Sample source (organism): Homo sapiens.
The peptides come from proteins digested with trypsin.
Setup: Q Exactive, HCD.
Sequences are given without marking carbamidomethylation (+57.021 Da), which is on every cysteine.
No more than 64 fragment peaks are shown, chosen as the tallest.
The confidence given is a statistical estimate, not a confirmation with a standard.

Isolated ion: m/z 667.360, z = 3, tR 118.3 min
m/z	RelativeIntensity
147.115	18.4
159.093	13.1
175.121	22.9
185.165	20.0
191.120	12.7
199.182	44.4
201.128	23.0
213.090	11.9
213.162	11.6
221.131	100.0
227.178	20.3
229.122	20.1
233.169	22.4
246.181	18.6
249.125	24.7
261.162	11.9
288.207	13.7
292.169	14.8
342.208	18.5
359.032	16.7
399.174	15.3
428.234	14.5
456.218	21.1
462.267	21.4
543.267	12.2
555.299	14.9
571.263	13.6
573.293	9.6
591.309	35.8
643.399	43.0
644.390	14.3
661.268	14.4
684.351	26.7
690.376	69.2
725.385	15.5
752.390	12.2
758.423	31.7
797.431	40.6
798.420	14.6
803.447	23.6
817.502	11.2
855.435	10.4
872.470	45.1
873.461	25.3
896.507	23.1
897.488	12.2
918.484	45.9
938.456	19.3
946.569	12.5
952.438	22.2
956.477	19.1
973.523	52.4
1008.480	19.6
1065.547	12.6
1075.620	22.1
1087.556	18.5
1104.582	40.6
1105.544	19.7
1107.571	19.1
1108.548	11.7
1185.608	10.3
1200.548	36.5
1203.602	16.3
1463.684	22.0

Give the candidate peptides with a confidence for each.
1. LLDPMGGIVMTNDGNAILR	almost certain, 99%

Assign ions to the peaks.
mz,ion
175.121,y1
199.182,a2
227.178,b2
288.207,y2
342.208,b3
643.399,y6
684.351,b7
758.423,y7
797.431,b8
855.435,y8-NH3
872.470,y8
896.507,b9
973.523,y9
1185.608,y11-H2O

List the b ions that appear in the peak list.
b2, b3, b7, b8 and b9.

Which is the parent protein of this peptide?
T-complex protein 1 subunit gamma (CCT3, P49368), residues 50 to 68.